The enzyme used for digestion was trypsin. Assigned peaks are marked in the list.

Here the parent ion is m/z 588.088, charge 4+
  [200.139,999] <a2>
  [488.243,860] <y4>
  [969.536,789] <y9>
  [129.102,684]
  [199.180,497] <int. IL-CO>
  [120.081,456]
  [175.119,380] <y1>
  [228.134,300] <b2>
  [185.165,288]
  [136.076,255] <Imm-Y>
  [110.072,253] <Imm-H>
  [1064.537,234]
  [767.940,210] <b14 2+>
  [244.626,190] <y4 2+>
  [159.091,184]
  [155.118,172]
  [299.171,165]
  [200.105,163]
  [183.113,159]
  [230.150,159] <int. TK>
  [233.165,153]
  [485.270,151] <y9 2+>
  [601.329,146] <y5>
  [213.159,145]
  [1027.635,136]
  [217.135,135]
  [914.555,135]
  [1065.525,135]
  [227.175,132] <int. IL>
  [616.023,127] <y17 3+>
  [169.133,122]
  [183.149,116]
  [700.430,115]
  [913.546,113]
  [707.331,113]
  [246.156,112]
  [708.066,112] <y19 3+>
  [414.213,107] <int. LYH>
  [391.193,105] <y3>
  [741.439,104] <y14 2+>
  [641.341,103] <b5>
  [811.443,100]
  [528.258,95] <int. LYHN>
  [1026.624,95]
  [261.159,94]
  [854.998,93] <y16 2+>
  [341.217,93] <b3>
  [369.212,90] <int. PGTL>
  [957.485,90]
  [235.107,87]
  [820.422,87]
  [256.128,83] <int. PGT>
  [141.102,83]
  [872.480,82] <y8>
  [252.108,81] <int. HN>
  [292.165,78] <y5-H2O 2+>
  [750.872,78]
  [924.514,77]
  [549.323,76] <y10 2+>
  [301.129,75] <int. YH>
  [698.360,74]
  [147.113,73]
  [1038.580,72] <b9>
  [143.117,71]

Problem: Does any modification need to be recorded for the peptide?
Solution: No modification to report.

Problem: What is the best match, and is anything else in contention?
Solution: NILYHNLGLLTKPGTLLPTDR
Confidence: firm

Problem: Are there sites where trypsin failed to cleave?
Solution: No missed sites.

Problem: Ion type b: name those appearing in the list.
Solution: b2, b3, b5, b9 and b14.

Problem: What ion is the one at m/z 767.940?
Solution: At m/z 767.940 the ion is b14 2+, which denotes the first 14 residues (NILYHNLGLLTKPG), charge 2+.